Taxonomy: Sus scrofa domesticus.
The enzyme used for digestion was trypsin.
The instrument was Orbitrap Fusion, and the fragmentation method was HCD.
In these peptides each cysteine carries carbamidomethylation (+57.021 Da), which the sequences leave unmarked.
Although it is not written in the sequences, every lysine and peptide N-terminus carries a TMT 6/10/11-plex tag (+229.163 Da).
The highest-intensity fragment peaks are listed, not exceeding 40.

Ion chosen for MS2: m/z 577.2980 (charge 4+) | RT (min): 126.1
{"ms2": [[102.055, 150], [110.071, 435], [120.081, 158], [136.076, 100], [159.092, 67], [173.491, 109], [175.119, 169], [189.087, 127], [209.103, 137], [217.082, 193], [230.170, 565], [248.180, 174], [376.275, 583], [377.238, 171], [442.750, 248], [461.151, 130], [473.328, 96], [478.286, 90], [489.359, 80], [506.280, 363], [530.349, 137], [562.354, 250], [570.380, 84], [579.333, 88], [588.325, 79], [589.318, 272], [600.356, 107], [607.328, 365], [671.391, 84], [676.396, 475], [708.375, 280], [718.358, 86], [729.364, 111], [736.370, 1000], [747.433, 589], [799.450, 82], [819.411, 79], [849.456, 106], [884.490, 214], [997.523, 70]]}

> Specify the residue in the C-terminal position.
It is lysine (K).

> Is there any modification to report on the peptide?
No, nothing to report.

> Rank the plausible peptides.
FETEISEEDIHANWK
Probability correct: 99%
Other possibilities: n/a

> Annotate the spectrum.
102.055,imm(E)
110.071,imm(H)
120.081,imm(F)
159.092,imm(W)
189.087,internal-SE-CO
209.103,internal-HA
217.082,internal-SE
230.170,cleaved tag
376.275,y1
377.238,b1
442.750,y5^2+
461.151,internal-SEED
478.286,a2
506.280,b2
562.354,y2
579.333,a3
589.318,b3-H2O
607.328,b3
676.396,y3
708.375,a4
718.358,b4-H2O
729.364,y10^2+
736.370,b4
747.433,y4
849.456,b5
884.490,y5

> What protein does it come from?
Titin (A0A480SN35), residues 6901 to 6915; it is shared, with other genes numbering 18.

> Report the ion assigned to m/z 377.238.
The ion b1 gives the peak at m/z 377.238; it corresponds to the first residue (F), charge 1+.

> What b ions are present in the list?
b1, b2, b3, b4 and b5.